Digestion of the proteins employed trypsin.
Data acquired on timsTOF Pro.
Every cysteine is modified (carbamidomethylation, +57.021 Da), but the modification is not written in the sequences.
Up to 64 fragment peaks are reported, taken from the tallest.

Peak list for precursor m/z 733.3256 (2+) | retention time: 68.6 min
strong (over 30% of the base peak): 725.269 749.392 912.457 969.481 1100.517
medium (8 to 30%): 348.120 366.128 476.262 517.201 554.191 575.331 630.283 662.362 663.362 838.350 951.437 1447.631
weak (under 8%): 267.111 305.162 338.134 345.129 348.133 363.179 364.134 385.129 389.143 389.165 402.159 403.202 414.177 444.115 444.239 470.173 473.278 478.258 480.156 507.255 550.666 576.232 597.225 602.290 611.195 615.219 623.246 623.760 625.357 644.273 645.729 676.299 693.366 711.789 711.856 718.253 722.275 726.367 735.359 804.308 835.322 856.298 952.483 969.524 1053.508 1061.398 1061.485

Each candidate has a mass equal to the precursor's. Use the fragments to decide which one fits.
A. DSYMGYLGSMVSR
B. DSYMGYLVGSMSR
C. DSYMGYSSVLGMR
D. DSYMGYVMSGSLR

C - DSYMGYSSVLGMR. Matched b and y ions: 6 for A, 6 for B, 10 for C and 6 for D.

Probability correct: 99%
Labelled peaks:
mz,ion
338.134,a3
348.120,b3-H2O
363.179,y3
366.128,b3
476.262,y4
554.191,b5
575.331,y5
662.362,y6
749.392,y7
912.457,y8
969.481,y9
1100.517,y10